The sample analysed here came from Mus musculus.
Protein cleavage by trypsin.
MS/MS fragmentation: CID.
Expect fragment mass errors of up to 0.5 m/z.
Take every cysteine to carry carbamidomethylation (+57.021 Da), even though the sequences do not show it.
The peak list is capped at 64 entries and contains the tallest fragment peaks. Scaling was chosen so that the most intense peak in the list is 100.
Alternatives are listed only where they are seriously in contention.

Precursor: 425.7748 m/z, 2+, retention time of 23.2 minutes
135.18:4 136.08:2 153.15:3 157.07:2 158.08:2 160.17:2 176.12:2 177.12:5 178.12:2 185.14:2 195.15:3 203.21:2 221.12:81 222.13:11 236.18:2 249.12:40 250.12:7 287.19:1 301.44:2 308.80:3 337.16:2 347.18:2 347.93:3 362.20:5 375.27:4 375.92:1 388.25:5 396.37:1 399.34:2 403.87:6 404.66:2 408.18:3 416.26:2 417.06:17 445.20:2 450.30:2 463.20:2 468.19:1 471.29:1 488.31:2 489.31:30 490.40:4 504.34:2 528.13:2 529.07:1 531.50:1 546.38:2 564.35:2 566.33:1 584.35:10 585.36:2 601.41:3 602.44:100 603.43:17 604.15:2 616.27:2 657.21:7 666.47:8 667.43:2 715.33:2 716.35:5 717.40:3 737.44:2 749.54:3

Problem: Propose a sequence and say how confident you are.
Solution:
1. TFLTTK(+6.02)K(+6.02): 0.99

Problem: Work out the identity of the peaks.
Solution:
135.18 → y_1-H2O+
153.15 → y_1+
221.12 → a_2+
249.12 → b_2+
362.20 → b_3+
375.27 → y_6++
388.25 → y_3+
417.06 → prec-H2O++
489.31 → y_4+
490.40 → y_4+ isotope
584.35 → y_5-H2O+
602.44 → y_5+
603.43 → y_5+ isotope
749.54 → y_6+

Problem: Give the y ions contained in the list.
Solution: y1, y3, y4, y5 and y6.

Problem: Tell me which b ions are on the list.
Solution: b2 and b3.

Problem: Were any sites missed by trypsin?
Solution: Missed sites: 0.